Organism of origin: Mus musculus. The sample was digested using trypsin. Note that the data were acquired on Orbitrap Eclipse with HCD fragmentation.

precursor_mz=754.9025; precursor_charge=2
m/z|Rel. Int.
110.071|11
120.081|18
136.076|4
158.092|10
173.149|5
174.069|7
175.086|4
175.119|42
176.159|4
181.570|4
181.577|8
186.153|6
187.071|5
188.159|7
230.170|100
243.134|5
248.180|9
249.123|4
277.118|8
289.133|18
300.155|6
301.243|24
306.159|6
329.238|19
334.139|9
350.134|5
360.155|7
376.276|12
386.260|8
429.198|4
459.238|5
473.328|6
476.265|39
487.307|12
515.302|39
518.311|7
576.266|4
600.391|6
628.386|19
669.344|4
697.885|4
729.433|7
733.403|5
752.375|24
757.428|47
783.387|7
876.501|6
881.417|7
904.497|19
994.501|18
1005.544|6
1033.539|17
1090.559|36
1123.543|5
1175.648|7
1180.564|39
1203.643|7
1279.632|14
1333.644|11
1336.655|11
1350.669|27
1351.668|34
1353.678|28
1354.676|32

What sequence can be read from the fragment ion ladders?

Precursor neutral mass is 1507.790 Da (m/z 754.9025, charge state 2+).

y ladder, starting at 19.018 for water plus a proton, read from the C-terminus:
y1 175.119: +156.101 = R
y2 306.159: +131.040 = M
y4 476.265: +170.106 = a gap, perhaps A + V, or G + L/I
y6 752.375: +276.110 = a gap, perhaps E + F
y7 881.417: +129.042 = E
y8 994.501: +113.084 = L/I
y9 1123.543: +129.042 = E
y10 1180.564: +57.021 = G
The gap from the last y ion to the whole peptide (MH+) is 328.23, which corresponds to V with the terminal +229.16

The b ions, taken from the N-terminus, build up from a proton (1.007):
b1 329.238: +328.231 = V with the terminal +229.16
b2 386.260: +57.022 = G
b3 515.302: +129.042 = E
b4 628.386: +113.084 = L/I
b5 757.428: +129.042 = E
b6 904.497: +147.069 = F
b7 1033.539: +129.042 = E
b8 1090.559: +57.020 = G
b9 1203.643: +113.084 = L/I
Gap from the last b ion to MH+ - H2O: 287.14 = a gap, perhaps M + R, or T + W

The peptide that matches is (tmt)-VGEIEFEGLMR, with a calculated mass of 1507.791 Da. Telling L from I takes more than these masses.

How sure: 0.99
Ion assignments: 175.12 is y_1, 306.16 is y_2, 476.27 is y_4, 752.38 is y_6, 881.42 is y_7, 994.50 is y_8, 1123.54 is y_9, 1180.56 is y_10, 329.24 is b_1, 386.26 is b_2, 515.30 is b_3, 628.39 is b_4, 757.43 is b_5, 904.50 is b_6, 1033.54 is b_7, 1090.56 is b_8, 1203.64 is b_9, 158.09 is y_1-NH3, 289.13 is y_2-NH3, 459.24 is y_4-NH3, 301.24 is a_1, 487.31 is a_3, 600.39 is a_4, 729.43 is a_5, 876.50 is a_6, 1005.54 is a_7, 1175.65 is a_9, 187.07 is int GE, 243.13 is int EI, 249.12 is int EF-CO, 277.12 is int EF, 300.16 is int GEI, 334.14 is int FEG, 429.20 is int GEIE, 120.08 is immonium F, 230.17 is cleaved tag